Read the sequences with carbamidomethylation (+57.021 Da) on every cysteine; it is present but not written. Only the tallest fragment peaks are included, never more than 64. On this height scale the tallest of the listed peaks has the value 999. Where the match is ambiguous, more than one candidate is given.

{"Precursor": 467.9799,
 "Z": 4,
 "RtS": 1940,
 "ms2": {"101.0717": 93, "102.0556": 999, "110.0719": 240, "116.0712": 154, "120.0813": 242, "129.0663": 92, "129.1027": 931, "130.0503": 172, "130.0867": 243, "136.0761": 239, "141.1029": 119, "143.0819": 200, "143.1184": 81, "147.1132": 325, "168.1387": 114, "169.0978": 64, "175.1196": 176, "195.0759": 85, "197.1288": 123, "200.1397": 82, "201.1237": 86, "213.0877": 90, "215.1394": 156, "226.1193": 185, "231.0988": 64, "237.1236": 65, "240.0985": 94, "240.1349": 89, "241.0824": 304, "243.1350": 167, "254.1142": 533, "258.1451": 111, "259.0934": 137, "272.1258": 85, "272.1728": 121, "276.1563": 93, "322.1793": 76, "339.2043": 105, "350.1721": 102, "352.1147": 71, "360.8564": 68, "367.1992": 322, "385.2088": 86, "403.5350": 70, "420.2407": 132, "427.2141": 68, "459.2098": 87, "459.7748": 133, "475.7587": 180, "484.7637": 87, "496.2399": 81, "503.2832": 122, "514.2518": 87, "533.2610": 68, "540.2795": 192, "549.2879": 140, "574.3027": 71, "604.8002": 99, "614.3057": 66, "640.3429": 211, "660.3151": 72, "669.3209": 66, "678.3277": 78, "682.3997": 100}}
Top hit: E[+14.0157]QLEEEEEAKHNLEK
Match confidence: very likely, 85%
Next best: none found
Mods: methylation on E1 | Elemental formula: C78H125N21O32 | Calculated mass: 1867.8800 Da | Mass error: +5.6 ppm | Explained intensity: 56% | Bond coverage: 10 of 14 | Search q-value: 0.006 | Source protein: Myosin-9 (MYH9, P35579) | Observed mass: 1867.890 Da | Residues the ladder does not order: E1-Q2, A9-K10, N12-L13
Fragment ions:
147.1132  y1
276.1563  y2
503.2832  y4
640.3429  y5
420.2407  y7²⁺
484.7637  y8²⁺
549.2879  y9²⁺
678.3277  y11²⁺
533.2610  y13³⁺
272.1258  b2
385.2088  b3
514.2518  b4
129.1027  y1-H2O
130.0867  y1-NH3
258.1451  y2-H2O
475.7587  y8-H2O²⁺
540.2795  y9-H2O²⁺
604.8002  y10-H2O²⁺
669.3209  y11-H2O²⁺
254.1142  b2-H2O
367.1992  b3-H2O
496.2399  b4-H2O
116.0712  a1
101.0717  imm Q
102.0556  imm E
110.0719  imm H

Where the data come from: Source species: Homo sapiens. The study asks how oncogenic NRAS Q61 mutants are stabilised in melanoma and identifies CK1δ and the deubiquitinase USP46 as regulators. Tandem affinity purification coupled to mass spectrometry was used to find interactors of FLAG-S-tagged NRAS Q61R and USP46, compared with an empty vector control, in melanoma cells. The sample: strain: SK-MEL-103; material: cells; treatment: bait: FLAG-S-NRAS Q61R; extract: tandem affinity purification (anti-FLAG then S-protein). Digest: trypsin. Spectra were recorded on Q Exactive using HCD fragmentation.